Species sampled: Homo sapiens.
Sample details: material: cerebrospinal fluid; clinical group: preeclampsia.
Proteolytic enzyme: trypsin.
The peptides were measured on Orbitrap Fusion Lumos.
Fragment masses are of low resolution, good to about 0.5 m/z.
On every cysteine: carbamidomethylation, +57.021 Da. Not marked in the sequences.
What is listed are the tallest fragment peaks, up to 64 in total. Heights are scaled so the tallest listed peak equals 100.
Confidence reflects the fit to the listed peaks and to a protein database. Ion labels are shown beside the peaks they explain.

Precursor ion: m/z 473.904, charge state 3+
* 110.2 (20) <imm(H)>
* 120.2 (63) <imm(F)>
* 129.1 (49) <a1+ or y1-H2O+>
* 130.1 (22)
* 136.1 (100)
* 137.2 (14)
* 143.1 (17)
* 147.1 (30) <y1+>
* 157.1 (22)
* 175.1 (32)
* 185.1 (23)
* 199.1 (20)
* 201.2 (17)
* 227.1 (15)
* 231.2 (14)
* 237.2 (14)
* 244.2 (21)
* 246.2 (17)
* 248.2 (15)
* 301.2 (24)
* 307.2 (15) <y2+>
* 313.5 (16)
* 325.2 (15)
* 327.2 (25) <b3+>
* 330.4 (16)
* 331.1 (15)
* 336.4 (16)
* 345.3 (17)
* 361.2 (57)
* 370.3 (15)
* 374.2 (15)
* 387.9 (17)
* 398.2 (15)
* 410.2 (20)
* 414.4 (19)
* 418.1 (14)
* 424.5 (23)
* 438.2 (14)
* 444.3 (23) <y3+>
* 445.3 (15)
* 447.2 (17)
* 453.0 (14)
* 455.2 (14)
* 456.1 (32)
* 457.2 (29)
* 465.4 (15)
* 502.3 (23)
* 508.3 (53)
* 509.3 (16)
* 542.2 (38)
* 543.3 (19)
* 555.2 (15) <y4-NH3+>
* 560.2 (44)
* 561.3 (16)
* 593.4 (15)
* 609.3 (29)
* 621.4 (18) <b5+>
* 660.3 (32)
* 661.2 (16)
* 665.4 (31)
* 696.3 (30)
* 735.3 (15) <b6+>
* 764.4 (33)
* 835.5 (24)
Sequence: RLGM(+15.99)FNIQHCK (confidence 90%)
Elemental formula: C60H98N20O16S2
Calculated monoisotopic mass: 1418.6911 Da
Share of listed intensity explained: 18%
Precursor neutral mass: 1418.690 Da